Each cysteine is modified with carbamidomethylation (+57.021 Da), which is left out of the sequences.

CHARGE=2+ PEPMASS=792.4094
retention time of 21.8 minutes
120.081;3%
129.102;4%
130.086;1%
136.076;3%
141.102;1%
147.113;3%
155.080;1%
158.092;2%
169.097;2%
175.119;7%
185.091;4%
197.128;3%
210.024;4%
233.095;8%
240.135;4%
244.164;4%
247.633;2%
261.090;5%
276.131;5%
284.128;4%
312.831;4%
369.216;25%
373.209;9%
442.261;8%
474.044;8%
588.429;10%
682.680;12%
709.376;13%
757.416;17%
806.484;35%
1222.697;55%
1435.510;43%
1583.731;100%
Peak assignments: 1222.697 -> y_10, 806.484 -> y_6, 233.095 -> a_2, 175.119 -> y_1, 261.090 -> b_2, 136.076 -> Imm-Y, 158.092 -> y_1-NH3
Sequences that fit:
  EMTTDTVQIVYKR, 90%
Modifications: none
Formula: C68H114N18O23S
Monoisotopic mass: 1582.8025 Da
Precursor mass error: +1.1 ppm
Cleavages seen: 4 of 12
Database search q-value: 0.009
Species: Chlamydomonas reinhardtii
Neutral mass: 1582.804 Da

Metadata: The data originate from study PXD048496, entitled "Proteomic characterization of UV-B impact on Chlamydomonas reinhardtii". The sample is from Chlamydomonas reinhardtii. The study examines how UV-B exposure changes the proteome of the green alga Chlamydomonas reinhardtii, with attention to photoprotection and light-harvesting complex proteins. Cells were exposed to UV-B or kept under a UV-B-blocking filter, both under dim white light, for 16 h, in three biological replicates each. Sample conditions: material: cells, membrane-enriched pellet; treatment: UV-B; time: 16 h; medium: High Salt Medium. Peptides were produced with trypsin as the protease. Instrument: Q Exactive HF.